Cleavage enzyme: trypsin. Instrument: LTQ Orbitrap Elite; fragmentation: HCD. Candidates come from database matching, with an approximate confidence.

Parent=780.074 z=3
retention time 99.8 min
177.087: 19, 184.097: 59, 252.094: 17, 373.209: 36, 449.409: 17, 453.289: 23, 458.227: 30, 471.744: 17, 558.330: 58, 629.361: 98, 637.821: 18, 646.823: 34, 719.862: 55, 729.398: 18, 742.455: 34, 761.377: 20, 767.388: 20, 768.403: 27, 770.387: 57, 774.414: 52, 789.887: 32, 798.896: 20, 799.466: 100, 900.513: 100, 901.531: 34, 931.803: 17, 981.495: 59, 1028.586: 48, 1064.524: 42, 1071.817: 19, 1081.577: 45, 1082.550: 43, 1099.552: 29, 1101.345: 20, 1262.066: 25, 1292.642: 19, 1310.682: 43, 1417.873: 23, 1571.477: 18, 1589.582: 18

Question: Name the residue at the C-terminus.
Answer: Alanine, written A.

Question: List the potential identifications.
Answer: {"EM(ox)LNHNLITK(succ)QTGIAGKPVSA": "90%"}

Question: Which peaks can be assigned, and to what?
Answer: 799.466 (y9), 900.513 (y10), 629.361 (y7), 981.495 (b8), 558.330 (y6), 770.387 (b12^2+), 719.862 (b11^2+), 774.414 (p-17^3+), 1028.586 (y11), 1081.577 (b19^2+), 1082.550 (b9), 1064.524 (b9-18), 373.209 (y4), 742.455 (y8), 646.823 (b10-18^2+), 789.887 (b13-18^2+), 458.227 (internal TK(succ)Q), 761.377 (b12-18^2+), 798.896 (b13^2+), 177.087 (y2), 1292.642 (b10-18)

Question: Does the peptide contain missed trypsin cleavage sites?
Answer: There are none.

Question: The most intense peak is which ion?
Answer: Ion: y9. m/z: 799.466. Corresponds to the last 9 residues (GIAGKPVSA), charge 1+.

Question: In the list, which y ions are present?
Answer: y2, y4, y6, y7, y8, y9, y10 and y11.